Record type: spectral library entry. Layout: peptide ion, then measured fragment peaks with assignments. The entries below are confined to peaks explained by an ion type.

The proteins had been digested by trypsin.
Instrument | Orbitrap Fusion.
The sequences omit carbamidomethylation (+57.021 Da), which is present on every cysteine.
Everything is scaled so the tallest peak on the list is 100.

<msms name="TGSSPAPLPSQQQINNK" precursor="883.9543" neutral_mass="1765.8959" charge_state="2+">
<peak_mz>129.10 159.08 169.10 183.15 211.14 315.13 333.14 375.20 379.23 483.22 488.28 501.23 528.78 569.27 616.34 633.84 682.35 711.37 717.89 1039.51 1056.54 1266.68 1267.68 1337.72</peak_mz>
<y>8 19 33 19 18 24 14 38 19 29 14 22 45 16 22 32 19 17 20 25 100 58 68 17</y>
<ion>"y1-H2O" "b2" "int. PA" "int. PL-CO" "int. PL" "b4-H2O" "b4" "y3" "int. PAPL" "b6-H2O" "y4" "b6" "y9²⁺" "int. PSQQQ" "y5" "y11²⁺" "int. PSQQQI" "b8" "y13²⁺" "y9-NH3" "y9" "y11" "y11 M+1" "y12"</ion>
</msms>
ID confidence: 0.99

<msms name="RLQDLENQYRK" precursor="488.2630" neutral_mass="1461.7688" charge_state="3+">
<peak_mz>129.10 136.08 191.12 244.09 257.14 270.19 289.16 303.21 346.18 354.69 398.25 410.21 466.28 475.76 482.59 496.25 513.28 562.27 577.31 594.34 609.34 626.36 658.84 691.35 708.38 727.41 755.40 819.41 820.40 837.42 869.45</peak_mz>
<y>2 2 2 2 3 11 4 3 2 4 10 2 14 3 3 8 100 2 6 13 2 31 2 14 25 8 16 4 10 11 4</y>
<ion>"y1-H2O" "Y immonium" "b3-NH3²⁺" "int. QD" "b4²⁺" "b2" "y4-NH3²⁺" "y2" "y5-NH3²⁺" "y5²⁺" "b3" "y6-H2O²⁺" "y3" "y7²⁺" "parent-NH3³⁺" "b4-NH3" "b4" "int. NQYR" "y4-NH3" "y4" "b5-NH3" "b5" "b10²⁺" "y5-NH3" "y5" "a6" "b6" "y6-H2O" "y6-NH3" "y6" "b7"</ion>
</msms>
ID confidence: 0.99

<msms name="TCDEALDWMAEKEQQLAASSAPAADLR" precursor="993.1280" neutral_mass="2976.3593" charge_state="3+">
<peak_mz>133.04 159.09 175.12 234.09 240.13 262.08 276.06 288.20 316.11 355.16 377.11 405.11 429.20 474.27 476.14 488.14 506.15 559.18 577.19 625.33 642.36 672.26 690.28 713.40 787.29 800.43 805.30 828.44 887.46 928.48 958.49 1029.53 1087.04 1122.41 1142.61 1144.55 1270.68 1398.73</peak_mz>
<y>9 11 27 8 8 30 12 96 18 7 30 10 7 8 6 7 14 13 20 6 93 11 7 39 8 57 12 12 74 13 100 94 11 6 28 16 11 6</y>
<ion>"C(cam) immonium" "W immonium" "y1" "a2" "int. APA" "b2" "int. CD" "y2" "int. DEA" "int. PAAD" "b3" "int. CDE" "int. DEAL" "y4" "int. CDEA" "b4-H2O" "b4" "b5-H2O" "b5" "y6-NH3" "y6" "b6-H2O" "b6" "y7" "b7-H2O" "y8" "b7" "y16²⁺" "y9" "y18²⁺" "y10" "y11" "y20²⁺" "b9" "y12" "y21²⁺" "y13" "y14"</ion>
</msms>
ID confidence: 0.99

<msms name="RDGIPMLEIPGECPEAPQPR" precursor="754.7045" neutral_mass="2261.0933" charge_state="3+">
<peak_mz>133.04 155.08 175.12 226.12 272.17 284.12 414.24 442.24 444.16 471.23 497.28 568.32 619.29 670.33 697.36 783.42 794.42 884.47 912.46 954.44 997.55 1025.55 1140.51 1237.56</peak_mz>
<y>3 9 5 6 7 12 5 12 18 6 18 13 44 16 5 15 59 15 100 23 19 30 14 59</y>
<ion>"C(cam) immonium" "int. PG" "y1" "int. PQ" "y2" "int. PGE" "a4" "b4" "int. PGEC" "int. PMLE" "y4" "y5" "y11²⁺" "b6" "y6" "b7" "y7" "a8" "b8" "y8" "a9" "b9" "y10" "y11"</ion>
</msms>
ID confidence: 0.99

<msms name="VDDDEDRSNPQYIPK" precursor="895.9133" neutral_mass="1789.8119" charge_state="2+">
<peak_mz>129.10 130.09 136.08 147.11 215.10 226.12 226.15 244.17 330.13 357.25 520.31 523.71 563.23 572.23 627.75 636.26 673.84 709.28 717.79 1029.38 1046.40 1102.61 1271.51 1406.59 1434.57 1519.67 1547.66</peak_mz>
<y>11 4 16 12 4 16 14 100 3 8 2 5 3 6 4 24 3 3 14 6 33 3 17 5 21 29 34</y>
<ion>"y1-H2O" "y1-NH3" "Y immonium" "y1" "b2" "int. PQ" "y2-H2O" "y2" "b3" "y3" "y4" "b9²⁺" "b10-H2O²⁺" "b10²⁺" "b11-NH3²⁺" "b11²⁺" "y11²⁺" "b12-NH3²⁺" "b12²⁺" "b9-NH3" "b9" "y9" "b11" "a12" "b12" "a13" "b13"</ion>
</msms>
ID confidence: 0.99

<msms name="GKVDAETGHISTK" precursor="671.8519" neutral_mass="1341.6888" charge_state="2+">
<peak_mz>129.10 130.09 147.11 169.10 186.12 248.16 267.18 285.19 296.13 335.19 400.22 448.22 448.28 642.36 743.41 872.44 895.43 943.48 1008.51 1040.50 1058.51 1157.58</peak_mz>
<y>95 7 11 15 85 17 27 37 10 36 17 10 27 11 38 16 19 49 15 14 100 60</y>
<ion>"y1-H2O" "y1-NH3" "y1" "b2-NH3" "b2" "y2" "b3-H2O" "b3" "int. TGH" "y3" "b4" "b9²⁺" "y4" "y6" "y7" "y8" "b9" "y9" "b10" "y10-H2O" "y10" "y11"</ion>
</msms>
ID confidence: 0.99